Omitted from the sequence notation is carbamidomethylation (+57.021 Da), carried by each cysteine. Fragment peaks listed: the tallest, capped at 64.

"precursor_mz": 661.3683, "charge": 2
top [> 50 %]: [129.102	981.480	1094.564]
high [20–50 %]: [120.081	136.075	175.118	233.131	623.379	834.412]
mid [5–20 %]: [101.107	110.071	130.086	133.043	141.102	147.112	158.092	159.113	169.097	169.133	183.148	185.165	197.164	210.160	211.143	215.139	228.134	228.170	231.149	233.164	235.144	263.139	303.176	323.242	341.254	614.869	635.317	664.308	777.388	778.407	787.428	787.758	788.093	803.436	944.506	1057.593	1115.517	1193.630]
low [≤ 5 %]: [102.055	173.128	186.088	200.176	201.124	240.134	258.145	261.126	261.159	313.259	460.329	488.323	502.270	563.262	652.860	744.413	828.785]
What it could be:
  KVLFGLTMEQR (confident, 99%)
Chemical formula: C59H100N16O16S | Calculated mass: 1320.7224 Da | Precursor error: -0.3 ppm | Bonds covered: 9 of 10 | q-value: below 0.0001 | From protein: Bifunctional purine biosynthesis protein ATIC (100116524, A0A7M7IVY6) | Measured neutral mass: 1320.722 Da | Residues whose order the peaks leave open: M8-E9
Peaks accounted for:
175.118 y1 +R
303.176 y2 +Q
563.262 y4 +ME
664.308 y5 +T
777.388 y6 +L
834.412 y7 +G
981.480 y8 +F
1094.564 y9 +L
1193.630 y10 +V
228.170 b2 +KV
341.254 b3 +L
488.323 b4 +F
158.092 y1-NH3
210.160 b2-H2O
211.143 b2-NH3
323.242 b3-H2O
101.107 a1
200.176 a2
313.259 a3
460.329 a4
652.860 parent-NH3²⁺
215.139 internal LT
233.164 internal LF-CO
261.159 internal LF
102.055 Imm-E
120.081 Imm-F

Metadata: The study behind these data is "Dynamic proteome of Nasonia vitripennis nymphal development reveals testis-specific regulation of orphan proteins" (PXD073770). The biological material was derived from Nasonia vitripennis. Protease used: trypsin. For these measurements the instrument was Q Exactive HF.